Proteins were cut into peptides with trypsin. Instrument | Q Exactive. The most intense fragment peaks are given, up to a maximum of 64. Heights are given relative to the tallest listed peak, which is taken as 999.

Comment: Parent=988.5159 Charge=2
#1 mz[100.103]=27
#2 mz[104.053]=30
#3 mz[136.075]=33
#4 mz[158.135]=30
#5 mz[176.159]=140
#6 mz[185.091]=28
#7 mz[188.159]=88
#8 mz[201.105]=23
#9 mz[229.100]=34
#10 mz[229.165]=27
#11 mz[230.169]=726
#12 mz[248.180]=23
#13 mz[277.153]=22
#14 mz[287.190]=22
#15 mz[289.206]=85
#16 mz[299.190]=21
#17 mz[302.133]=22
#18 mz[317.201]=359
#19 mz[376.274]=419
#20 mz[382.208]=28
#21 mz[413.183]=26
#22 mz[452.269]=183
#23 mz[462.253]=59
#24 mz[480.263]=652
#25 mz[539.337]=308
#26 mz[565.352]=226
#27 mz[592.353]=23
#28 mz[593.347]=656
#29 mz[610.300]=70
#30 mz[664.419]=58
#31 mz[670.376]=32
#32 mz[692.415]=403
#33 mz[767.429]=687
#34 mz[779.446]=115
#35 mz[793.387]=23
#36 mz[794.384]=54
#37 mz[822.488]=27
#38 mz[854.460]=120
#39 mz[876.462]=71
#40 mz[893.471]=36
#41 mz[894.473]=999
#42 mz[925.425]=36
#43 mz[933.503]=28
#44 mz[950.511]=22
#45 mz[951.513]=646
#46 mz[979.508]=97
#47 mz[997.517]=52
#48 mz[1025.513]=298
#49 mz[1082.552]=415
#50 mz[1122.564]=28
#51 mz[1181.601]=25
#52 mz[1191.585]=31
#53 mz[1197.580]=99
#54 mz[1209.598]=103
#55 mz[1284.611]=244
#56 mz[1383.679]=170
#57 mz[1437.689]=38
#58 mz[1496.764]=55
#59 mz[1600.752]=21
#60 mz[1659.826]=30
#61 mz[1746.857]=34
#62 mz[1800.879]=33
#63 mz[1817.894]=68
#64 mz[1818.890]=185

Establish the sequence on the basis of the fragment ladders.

Precursor m/z 988.5159, charge 2+, neutral mass 1975.017 Da.

Beginning at water plus a proton (19.018), read the y ions from the C-terminus:
y1 376.274: +357.256 = K(+229.16)
y2 539.337: +163.063 = Y
y3 670.376: +131.039 = M
y4 767.429: +97.053 = P
y5 854.460: +87.031 = S
y6 951.513: +97.053 = P
y7 1082.552: +131.039 = M
y8 1197.580: +115.028 = D
y9 1284.611: +87.031 = S
y10 1383.679: +99.068 = V
y11 1496.764: +113.085 = L/I
y12 1659.826: +163.062 = Y
Last y ion to MH+: 316.20 = S with the terminal +229.16

b fragments, read from the N-terminus, starting with one proton (1.007):
b1 317.201: +316.194 = S with the terminal +229.16
b2 480.263: +163.062 = Y
b3 593.347: +113.084 = L/I
b4 692.415: +99.068 = V
b5 779.446: +87.031 = S
b6 894.473: +115.027 = D
b7 1025.513: +131.040 = M
b8 1122.564: +97.051 = P
b9 1209.598: +87.034 = S
b11 1437.689: +228.091 = possibly M + P, or N + N (order not shown)
b12 1600.752: +163.063 = Y
Step from the final b ion to the whole peptide (MH+ - H2O): 357.26 = K(+229.16)

[+229.1629]-SYIVSDMPSPMYK[+229.1629] matches; calculated mass 1975.020 Da. These steps cannot tell L from I.

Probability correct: 99%
Identified fragments:
894.47	b(6)
230.17	tag ion
767.43	y(4)
593.35	b(3)
480.26	b(2)
951.51	y(6)
376.27	y(1)
1082.55	y(7)
692.42	b(4)
317.20	b(1)
539.34	y(2)
1025.51	b(7)
1284.61	y(9)
565.35	a(3)
452.27	a(2)
1383.68	y(10)
854.46	y(5)
779.45	b(5)
1209.60	b(9)
1197.58	y(8)
979.51	precursor-H2O 2+
289.21	a(1)
876.46	b(6)-H2O
462.25	b(2)-H2O
664.42	a(4)
1496.76	y(11)
997.52	a(7)
1437.69	b(11)
229.10	internal MP
136.08	Imm-Y
670.38	y(3)
1191.59	b(9)-H2O
1659.83	y(12)
104.05	Imm-M
1122.56	b(8)
185.09	internal PS
933.50	y(6)-H2O
413.18	internal MPSP
1181.60	a(9)
201.11	internal MP-CO
277.15	internal YI
302.13	internal VSD
1600.75	b(12)